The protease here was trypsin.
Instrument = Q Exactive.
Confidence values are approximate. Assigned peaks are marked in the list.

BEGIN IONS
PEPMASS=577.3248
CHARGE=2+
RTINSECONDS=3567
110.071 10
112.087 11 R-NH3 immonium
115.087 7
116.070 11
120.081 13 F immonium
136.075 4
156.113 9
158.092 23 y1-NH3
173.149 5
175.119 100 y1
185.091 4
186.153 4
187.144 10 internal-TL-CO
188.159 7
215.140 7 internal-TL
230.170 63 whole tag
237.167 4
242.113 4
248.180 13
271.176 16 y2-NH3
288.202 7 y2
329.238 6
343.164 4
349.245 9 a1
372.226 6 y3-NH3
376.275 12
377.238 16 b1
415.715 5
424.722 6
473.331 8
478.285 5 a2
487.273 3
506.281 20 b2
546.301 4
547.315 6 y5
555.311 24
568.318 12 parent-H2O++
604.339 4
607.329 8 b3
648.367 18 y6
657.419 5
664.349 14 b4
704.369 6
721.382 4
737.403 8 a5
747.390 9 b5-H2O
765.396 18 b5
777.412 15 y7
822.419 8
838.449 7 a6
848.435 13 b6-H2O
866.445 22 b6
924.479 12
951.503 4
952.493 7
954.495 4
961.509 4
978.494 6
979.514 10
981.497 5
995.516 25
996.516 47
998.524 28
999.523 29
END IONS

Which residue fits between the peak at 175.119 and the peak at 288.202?
The match is leucine or isoleucine (L/I): gap 113.083, residue mass 113.084.

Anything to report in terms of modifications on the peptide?
Yep: a TMT 6/10/11-plex tag on the N-terminus.

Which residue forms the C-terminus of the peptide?
R, arginine.

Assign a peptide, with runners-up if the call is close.
[TMT6plex]-FETGTTLR (prob. 0.99)

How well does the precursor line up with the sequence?
Calculation gives m/z 577.3244, hence an error of +0.8 ppm.

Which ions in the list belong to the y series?
y1, y2, y5, y6 and y7.

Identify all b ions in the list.
b1, b2, b3, b4, b5 and b6.

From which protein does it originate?
C4b-binding protein alpha chain (C4BPA, Q28065), residues 70 to 77.